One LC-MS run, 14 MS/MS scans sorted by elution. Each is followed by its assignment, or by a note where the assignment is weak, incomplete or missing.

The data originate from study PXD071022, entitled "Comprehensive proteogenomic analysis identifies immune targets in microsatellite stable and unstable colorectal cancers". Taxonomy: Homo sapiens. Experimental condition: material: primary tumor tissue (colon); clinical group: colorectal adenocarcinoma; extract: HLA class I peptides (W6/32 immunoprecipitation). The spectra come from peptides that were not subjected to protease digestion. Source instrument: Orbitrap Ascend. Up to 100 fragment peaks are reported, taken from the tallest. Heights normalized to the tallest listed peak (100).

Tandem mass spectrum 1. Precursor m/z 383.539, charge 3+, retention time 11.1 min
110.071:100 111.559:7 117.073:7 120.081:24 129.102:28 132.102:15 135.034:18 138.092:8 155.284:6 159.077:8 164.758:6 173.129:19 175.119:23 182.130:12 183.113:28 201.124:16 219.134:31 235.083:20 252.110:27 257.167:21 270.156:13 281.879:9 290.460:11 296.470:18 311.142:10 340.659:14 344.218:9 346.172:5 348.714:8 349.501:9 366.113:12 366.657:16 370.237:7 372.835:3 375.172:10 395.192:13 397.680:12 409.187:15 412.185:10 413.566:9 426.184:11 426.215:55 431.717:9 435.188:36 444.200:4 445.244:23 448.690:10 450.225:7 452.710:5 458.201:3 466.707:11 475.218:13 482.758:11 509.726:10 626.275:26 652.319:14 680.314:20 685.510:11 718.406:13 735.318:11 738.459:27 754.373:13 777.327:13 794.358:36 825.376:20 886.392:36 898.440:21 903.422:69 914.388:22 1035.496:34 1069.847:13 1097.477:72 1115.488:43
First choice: unassigned
Precursor neutral mass: 1147.595 Da

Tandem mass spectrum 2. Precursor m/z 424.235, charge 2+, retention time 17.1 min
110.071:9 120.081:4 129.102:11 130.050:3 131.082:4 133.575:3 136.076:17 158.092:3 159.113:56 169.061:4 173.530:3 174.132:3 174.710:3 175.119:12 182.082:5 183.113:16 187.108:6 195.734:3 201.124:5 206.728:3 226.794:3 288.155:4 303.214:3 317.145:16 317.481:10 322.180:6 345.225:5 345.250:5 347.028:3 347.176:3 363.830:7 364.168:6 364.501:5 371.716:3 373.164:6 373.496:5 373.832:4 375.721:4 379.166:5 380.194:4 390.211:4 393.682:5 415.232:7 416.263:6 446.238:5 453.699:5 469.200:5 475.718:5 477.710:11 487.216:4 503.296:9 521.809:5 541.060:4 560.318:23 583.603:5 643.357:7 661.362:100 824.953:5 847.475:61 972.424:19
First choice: SVTGSAVAR [98%]
Theoretical neutral mass: 846.4559 Da
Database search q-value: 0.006
Precursor neutral mass: 846.455 Da
Fragment matches:
175.12 → y1 +R
345.23 → y3 +VA
416.26 → y4 +A
503.30 → y5 +S
560.32 → y6 +G
661.36 → y7 +T
187.11 → b2 +SV
288.16 → b3 +T
158.09 → y1-NH3
643.36 → y7-H2O
322.18 → y7-H2O++
371.72 → y8-H2O++
159.11 → a2
415.23 → precursor-H2O++
183.11 → int VT-H2O
201.12 → int VT
317.15 → int TGSA

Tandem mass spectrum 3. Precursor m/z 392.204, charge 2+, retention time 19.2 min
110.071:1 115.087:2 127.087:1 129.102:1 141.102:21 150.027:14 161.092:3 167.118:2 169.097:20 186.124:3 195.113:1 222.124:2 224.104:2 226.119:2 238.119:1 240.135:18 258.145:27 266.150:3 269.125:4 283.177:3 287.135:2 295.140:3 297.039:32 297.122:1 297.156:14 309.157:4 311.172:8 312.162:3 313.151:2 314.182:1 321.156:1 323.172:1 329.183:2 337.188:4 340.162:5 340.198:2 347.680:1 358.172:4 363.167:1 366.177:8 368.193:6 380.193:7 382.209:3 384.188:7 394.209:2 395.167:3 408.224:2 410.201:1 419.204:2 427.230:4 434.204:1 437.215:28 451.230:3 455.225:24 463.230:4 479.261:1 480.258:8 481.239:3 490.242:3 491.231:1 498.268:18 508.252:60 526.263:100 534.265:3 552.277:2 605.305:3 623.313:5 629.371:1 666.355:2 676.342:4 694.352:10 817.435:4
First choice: PAAGSAPAAA [90%]
Theoretical neutral mass: 782.3923 Da
Precursor neutral mass: 782.393 Da
Fragment matches:
161.09 → y2 +AA
329.18 → y4 +PA
169.10 → b2 +PA
240.14 → b3 +A
297.16 → b4 +G
384.19 → b5 +S
455.23 → b6 +A
552.28 → b7 +P
623.31 → b8 +A
694.35 → b9 +A
311.17 → y4-H2O
526.26 → y7-H2O
222.12 → b3-H2O
366.18 → b5-H2O
437.22 → b6-H2O
534.27 → b7-H2O
605.31 → b8-H2O
676.34 → b9-H2O
141.10 → a2
427.23 → a6
666.36 → a9
287.14 → int AAGS
313.15 → int GSAP

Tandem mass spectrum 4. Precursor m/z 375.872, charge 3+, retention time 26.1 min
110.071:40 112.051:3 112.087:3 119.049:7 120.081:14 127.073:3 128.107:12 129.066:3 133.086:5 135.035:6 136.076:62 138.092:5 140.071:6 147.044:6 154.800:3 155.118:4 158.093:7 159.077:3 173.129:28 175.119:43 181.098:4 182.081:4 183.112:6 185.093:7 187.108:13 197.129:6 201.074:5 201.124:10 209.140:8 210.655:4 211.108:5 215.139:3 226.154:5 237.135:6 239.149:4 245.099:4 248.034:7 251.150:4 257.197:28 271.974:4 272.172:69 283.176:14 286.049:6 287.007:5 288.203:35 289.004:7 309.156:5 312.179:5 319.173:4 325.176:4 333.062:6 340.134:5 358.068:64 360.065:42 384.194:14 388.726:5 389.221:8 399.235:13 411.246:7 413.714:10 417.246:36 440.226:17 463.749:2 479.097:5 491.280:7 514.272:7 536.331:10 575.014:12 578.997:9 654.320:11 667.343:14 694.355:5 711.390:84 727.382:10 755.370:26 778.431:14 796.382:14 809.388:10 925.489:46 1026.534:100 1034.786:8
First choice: VTVDGPREPR [95%]
Theoretical neutral mass: 1124.5938 Da
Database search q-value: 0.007
Precursor neutral mass: 1124.594 Da
Fragment matches:
175.12 → y1 +R
272.17 → y2 +P
711.39 → y6
413.71 → y7++ +D
925.49 → y8 +V
1026.53 → y9 +T
201.12 → b2 +VT
158.09 → y1-NH3
319.17 → y5-NH3++
809.39 → y7-NH3
183.11 → b2-H2O
173.13 → a2
440.23 → int GPRE
112.09 → R-NH3 immonium

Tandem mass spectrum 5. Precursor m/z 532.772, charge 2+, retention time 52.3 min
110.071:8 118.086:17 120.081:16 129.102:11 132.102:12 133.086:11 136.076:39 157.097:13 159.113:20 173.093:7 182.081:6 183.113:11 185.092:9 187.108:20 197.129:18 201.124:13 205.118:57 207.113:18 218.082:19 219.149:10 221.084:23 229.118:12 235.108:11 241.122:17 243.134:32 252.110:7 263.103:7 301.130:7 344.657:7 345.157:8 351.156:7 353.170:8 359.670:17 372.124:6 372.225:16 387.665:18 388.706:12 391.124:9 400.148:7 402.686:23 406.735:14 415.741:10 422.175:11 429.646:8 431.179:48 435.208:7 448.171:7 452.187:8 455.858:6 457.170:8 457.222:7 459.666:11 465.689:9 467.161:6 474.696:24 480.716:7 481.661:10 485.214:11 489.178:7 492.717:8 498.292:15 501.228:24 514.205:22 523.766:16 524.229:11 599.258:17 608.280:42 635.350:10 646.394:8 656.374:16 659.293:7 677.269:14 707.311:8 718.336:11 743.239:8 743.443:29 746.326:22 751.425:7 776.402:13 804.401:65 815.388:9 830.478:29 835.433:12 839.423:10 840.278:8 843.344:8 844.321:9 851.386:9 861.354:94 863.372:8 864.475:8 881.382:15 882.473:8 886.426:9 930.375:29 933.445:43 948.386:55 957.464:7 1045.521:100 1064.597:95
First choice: no peptide assigned
Precursor neutral mass: 1063.529 Da
A peptide near this m/z would explain some peaks: SPYHNFDSV (2+, m/z 533.24): y1 118.09, b2 185.09, y2 205.12, b4 485.21, b5 599.26, b6 746.33, b7 861.35, y7 881.38, b8 948.39

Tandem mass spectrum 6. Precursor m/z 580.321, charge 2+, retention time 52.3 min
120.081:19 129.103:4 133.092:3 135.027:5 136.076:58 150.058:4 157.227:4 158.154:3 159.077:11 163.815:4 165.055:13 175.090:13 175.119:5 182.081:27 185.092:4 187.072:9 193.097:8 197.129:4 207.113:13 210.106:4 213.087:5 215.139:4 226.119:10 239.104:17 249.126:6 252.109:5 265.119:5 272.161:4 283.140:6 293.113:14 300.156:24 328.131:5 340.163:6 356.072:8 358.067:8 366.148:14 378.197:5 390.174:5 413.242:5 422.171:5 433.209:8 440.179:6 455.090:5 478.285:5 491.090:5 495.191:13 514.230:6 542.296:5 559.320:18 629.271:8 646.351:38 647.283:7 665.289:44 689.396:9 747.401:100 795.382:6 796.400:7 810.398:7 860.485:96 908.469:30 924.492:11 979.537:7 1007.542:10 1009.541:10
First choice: DAILTSPSVTR [98%]
Theoretical neutral mass: 1158.6245 Da
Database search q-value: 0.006
Precursor neutral mass: 1158.627 Da
Fragment matches:
175.12 → y1 +R
559.32 → y5
646.35 → y6 +S
747.40 → y7 +T
860.49 → y8 +L
187.07 → b2 +DA
300.16 → b3 +I
413.24 → b4 +L
542.30 → y5-NH3
478.29 → y9-H2O++
159.08 → a2
272.16 → a3

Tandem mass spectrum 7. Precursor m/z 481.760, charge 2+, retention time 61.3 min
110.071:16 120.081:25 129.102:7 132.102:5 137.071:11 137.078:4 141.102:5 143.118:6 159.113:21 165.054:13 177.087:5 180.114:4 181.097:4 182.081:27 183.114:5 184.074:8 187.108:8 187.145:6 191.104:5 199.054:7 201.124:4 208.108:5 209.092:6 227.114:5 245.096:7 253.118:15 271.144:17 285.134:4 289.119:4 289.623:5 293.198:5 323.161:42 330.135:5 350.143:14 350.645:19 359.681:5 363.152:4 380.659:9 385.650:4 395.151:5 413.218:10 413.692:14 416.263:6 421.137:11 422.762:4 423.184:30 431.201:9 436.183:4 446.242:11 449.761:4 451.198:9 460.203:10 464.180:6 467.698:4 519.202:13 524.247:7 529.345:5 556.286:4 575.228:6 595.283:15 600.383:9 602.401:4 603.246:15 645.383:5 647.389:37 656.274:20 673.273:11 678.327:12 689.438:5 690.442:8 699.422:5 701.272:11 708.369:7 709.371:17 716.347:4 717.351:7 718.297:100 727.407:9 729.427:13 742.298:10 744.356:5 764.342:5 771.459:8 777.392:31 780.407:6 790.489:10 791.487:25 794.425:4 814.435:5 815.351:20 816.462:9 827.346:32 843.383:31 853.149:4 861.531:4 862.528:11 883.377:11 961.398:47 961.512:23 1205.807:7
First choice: not identified
Precursor neutral mass: 961.505 Da

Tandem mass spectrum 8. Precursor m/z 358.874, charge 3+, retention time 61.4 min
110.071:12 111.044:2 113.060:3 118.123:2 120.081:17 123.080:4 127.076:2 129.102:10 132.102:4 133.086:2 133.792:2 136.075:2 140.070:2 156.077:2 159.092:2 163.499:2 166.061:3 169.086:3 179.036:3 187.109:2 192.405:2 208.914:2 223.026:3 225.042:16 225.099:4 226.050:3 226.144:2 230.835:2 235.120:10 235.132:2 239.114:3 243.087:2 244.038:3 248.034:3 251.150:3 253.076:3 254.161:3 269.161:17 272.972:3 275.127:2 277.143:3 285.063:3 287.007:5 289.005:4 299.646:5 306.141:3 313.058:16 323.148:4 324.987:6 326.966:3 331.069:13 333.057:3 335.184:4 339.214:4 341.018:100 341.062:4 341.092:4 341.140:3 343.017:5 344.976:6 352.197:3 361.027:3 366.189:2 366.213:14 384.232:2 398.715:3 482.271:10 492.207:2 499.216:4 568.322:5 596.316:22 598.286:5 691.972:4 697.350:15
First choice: no reliable match
Precursor neutral mass: 1073.600 Da

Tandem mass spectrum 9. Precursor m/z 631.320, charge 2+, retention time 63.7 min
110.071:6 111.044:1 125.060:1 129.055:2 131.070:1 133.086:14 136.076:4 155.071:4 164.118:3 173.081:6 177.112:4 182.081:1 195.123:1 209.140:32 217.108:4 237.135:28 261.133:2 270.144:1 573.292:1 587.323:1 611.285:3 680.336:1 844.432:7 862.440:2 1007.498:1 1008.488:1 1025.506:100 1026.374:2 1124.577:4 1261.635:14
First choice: unknown
Precursor neutral mass: 1260.625 Da

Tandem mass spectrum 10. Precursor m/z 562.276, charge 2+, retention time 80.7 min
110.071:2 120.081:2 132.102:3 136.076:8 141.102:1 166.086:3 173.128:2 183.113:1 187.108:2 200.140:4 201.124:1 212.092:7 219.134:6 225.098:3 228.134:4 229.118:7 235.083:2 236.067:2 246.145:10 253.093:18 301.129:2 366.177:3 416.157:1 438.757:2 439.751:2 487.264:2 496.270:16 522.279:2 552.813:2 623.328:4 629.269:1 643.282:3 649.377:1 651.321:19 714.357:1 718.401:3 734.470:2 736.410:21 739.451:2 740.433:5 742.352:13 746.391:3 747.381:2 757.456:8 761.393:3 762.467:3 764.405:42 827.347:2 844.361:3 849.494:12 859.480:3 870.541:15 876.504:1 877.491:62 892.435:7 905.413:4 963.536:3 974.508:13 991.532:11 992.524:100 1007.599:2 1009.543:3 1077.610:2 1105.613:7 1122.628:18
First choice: YHDINVYSL [90%]
Theoretical neutral mass: 1122.5346 Da
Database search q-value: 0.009
Precursor neutral mass: 1122.537 Da
Fragment matches:
132.10 → y1 +L
219.13 → y2 +S
301.13 → b2 +YH
416.16 → b3 +D
643.28 → b5 +IN
742.35 → b6 +V
905.41 → b7 +Y
201.12 → y2-H2O
714.36 → a6
110.07 → H immonium
136.08 → Y immonium
Probably co-isolated: DHIREILNI (2+, m/z 561.82): y2 246.15, b2 253.09, b3 366.18, b4 522.28, b5 651.32, y6 757.46, b6 764.41, y7 870.54, b7 877.49, b8 991.53, y8 1007.60

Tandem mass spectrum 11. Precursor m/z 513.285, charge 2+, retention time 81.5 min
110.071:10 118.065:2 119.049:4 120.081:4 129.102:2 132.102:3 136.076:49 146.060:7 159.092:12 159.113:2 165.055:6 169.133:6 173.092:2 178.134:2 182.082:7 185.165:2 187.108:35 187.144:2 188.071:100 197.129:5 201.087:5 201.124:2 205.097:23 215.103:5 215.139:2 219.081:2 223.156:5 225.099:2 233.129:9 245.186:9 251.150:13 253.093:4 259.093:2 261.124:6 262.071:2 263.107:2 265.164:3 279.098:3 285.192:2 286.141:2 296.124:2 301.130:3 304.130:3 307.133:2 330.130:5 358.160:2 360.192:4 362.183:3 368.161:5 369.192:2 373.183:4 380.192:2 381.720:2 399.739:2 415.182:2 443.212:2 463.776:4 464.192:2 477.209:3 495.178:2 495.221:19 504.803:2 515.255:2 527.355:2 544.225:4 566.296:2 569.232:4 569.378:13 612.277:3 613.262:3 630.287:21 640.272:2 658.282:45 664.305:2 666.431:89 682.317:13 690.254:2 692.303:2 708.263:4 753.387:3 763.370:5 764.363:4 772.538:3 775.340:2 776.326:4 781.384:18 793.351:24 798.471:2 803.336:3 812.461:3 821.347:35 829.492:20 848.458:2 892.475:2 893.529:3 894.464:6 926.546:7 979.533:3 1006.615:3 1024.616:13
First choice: SHTDQLVLI [65%]
Precursor neutral mass: 1024.555 Da
Fragment matches:
132.10 → y1 +I
245.19 → y2 +L
225.10 → b2 +SH
569.23 → b5 +TDQ
682.32 → b6 +L
781.38 → b7 +V
894.46 → b8 +L
664.31 → b6-H2O
763.37 → b7-H2O
764.36 → b7-NH3
753.39 → a7
110.07 → H immonium

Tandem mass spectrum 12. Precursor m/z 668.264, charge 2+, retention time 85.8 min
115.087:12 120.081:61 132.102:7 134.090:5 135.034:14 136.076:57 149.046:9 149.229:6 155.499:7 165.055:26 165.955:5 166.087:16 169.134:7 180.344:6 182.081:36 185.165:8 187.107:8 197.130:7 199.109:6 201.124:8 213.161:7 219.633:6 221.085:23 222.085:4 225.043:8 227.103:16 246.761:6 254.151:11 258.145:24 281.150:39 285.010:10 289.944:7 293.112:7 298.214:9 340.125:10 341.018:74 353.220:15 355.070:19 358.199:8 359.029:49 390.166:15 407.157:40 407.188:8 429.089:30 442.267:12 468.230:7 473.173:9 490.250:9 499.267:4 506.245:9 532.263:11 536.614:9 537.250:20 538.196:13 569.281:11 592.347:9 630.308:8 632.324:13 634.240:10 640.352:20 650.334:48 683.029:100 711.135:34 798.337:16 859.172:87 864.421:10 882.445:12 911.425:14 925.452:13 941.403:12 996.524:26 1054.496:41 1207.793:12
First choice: unknown
Precursor neutral mass: 1334.513 Da

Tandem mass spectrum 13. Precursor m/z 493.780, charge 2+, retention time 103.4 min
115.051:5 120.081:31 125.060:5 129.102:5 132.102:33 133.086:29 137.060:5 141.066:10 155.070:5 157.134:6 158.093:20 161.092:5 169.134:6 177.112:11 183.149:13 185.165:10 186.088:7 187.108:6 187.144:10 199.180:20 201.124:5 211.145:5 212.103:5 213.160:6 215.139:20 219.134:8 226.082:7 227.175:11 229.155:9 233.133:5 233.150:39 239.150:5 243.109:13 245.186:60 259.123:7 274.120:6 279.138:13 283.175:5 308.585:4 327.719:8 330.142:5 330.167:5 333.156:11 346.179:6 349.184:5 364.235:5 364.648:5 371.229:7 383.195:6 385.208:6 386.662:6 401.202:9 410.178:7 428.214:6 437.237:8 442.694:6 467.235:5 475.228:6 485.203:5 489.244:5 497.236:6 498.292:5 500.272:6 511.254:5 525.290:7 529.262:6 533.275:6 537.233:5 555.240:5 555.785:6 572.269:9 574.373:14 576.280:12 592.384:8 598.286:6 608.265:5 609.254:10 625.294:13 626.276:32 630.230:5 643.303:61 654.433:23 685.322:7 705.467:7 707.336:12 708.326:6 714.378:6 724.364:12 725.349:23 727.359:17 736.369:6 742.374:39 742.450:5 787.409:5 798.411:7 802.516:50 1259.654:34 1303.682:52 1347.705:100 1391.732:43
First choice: NQSELAVLL [95%]
Theoretical neutral mass: 985.5444 Da
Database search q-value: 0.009
Precursor neutral mass: 985.545 Da
Fragment matches:
132.10 → y1 +L
245.19 → y2 +L
243.11 → b2 +NQ
330.14 → b3 +S
572.27 → b5 +EL
643.30 → b6 +A
742.37 → b7 +V
227.18 → y2-H2O
226.08 → b2-NH3
555.24 → b5-NH3
625.29 → b6-H2O
626.28 → b6-NH3
724.36 → b7-H2O
725.35 → b7-NH3
714.38 → a7
330.17 → int SEL
401.20 → int SELA

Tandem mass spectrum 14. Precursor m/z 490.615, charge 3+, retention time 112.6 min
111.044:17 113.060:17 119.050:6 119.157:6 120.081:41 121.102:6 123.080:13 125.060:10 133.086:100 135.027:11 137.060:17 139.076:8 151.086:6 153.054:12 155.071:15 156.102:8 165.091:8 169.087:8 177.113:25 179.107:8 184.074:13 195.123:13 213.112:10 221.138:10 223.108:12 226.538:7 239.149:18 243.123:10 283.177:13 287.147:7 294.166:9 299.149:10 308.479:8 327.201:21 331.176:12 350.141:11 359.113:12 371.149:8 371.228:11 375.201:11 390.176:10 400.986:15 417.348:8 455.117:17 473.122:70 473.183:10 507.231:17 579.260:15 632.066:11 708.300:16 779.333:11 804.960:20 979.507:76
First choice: not identified
Precursor neutral mass: 1468.823 Da